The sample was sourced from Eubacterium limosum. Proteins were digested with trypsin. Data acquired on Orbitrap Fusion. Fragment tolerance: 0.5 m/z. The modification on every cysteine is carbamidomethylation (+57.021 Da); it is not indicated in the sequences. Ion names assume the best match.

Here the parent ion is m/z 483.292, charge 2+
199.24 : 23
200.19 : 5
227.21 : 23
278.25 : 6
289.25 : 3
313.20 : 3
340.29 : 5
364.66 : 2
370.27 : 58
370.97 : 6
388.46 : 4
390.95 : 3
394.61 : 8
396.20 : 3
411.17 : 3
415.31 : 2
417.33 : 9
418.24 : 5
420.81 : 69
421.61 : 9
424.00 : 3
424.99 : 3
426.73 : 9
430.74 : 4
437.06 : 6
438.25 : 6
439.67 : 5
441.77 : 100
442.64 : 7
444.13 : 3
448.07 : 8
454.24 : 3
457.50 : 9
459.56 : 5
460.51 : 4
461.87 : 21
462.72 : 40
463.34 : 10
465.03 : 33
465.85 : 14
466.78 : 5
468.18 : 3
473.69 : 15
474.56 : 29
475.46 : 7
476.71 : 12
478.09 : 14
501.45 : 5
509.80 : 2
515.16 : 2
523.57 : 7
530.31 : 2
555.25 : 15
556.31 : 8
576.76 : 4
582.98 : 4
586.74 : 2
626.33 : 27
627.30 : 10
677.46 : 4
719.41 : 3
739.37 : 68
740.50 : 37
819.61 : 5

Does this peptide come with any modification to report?
No modifications to list.

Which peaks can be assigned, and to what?
739.37	y7
370.27	y7²⁺
740.50	y7 iso1
474.56	p-H2O²⁺
626.33	y6
199.24	a2
227.21	b2
555.25	y5
627.30	y6 iso1
426.73	y8²⁺
819.61	b8
340.29	b3
677.46	b6
411.17	b4
289.25	y3
530.31	b5-H2O

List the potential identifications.
LIIAHEAAK (prob. 99%)

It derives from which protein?
Alpha-ketoacid dehydrogenase subunit beta (B2M23_13205, A0AAC9W409), residues 259 to 267; the same sequence is also encoded elsewhere (other genes: 1).